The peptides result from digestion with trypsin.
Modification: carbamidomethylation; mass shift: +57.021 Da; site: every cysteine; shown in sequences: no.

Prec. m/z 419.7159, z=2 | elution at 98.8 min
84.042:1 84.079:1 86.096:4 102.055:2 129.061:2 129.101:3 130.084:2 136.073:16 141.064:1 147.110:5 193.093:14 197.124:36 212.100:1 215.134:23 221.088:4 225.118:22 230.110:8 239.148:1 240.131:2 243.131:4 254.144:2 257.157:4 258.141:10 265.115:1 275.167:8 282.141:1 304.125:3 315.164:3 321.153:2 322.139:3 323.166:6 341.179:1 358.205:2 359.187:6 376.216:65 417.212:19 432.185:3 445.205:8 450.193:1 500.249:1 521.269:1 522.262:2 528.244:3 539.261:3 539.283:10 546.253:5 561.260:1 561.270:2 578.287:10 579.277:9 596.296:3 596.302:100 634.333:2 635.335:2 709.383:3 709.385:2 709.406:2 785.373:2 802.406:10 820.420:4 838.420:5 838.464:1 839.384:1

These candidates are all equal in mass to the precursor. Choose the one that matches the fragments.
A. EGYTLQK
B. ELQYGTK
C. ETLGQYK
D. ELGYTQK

Option: D; peptide: ELGYTQK. Matches among the b and y ions: 3 for A, 4 for B, 2 for C and 7 for D.

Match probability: 0.99
Matched peaks: 84.079 imm(K-NH3); 86.096 imm(L/I); 102.055 a1+; 129.101 y1-H2O+; 130.084 y1-NH3+; 136.073 imm(Y); 147.110 y1+; 212.100 internal-TQ-H2O; 215.134 a2+; 225.118 b2-H2O+; 230.110 internal-TQ; 243.131 b2+; 257.157 y2-H2O+; 258.141 y2-NH3+; 265.115 internal-YT; 275.167 y2+; 282.141 b3-H2O+; 304.125 internal-GYT-H2O; 322.139 internal-GYT; 358.205 y3-H2O+; 359.187 y3-NH3+; 376.216 y3+; 445.205 b4-H2O+; 450.193 internal-GYTQ; 521.269 y4-H2O+; 522.262 y4-NH3+; 539.283 y4+; 546.253 b5-H2O+; 578.287 y5-H2O+; 579.277 y5-NH3+; 596.302 y5+; 709.385 y6+; 838.420 p+